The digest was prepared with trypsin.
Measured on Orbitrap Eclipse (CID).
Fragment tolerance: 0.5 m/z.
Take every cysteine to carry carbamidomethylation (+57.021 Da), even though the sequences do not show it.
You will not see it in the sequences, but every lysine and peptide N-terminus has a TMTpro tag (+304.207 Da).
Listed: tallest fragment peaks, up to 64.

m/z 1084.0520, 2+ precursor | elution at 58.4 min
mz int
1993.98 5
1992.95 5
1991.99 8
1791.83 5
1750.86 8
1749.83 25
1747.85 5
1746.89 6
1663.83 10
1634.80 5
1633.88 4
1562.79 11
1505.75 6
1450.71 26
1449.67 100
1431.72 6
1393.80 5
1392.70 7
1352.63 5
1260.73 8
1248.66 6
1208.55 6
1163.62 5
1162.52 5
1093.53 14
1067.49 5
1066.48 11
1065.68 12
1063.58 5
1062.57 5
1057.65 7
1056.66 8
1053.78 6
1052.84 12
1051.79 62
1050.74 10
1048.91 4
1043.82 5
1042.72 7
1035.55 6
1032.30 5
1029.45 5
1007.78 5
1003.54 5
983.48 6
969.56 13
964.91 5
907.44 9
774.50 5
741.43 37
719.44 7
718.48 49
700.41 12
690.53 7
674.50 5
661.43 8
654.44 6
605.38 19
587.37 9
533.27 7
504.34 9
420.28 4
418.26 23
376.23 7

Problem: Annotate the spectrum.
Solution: 376.23 -> b1 | 418.26 -> y4 | 504.34 -> b2 | 533.27 -> y5 | 587.37 -> b3-H2O | 605.38 -> b3 | 690.53 -> a4 | 700.41 -> b4-H2O | 718.48 -> b4 | 907.44 -> y8 | 1056.66 -> b8-H2O | 1093.53 -> y10 | 1208.55 -> y11 | 1260.73 -> b10 | 1352.63 -> y13 | 1449.67 -> y14 | 1450.71 -> y14 isotope | 1562.79 -> y15 | 1663.83 -> y16 | 1749.83 -> b14 | 1750.86 -> b14 isotope | 1791.83 -> y17

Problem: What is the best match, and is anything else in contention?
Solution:
  AQTLPGSDSVSTWDGSVR	near certain

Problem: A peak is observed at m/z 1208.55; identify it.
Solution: mz=1208.55; ion=y11; description=the last 11 residues (DSVSTWDGSVR), charge 1+

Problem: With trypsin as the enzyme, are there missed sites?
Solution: Missed cleavages: none.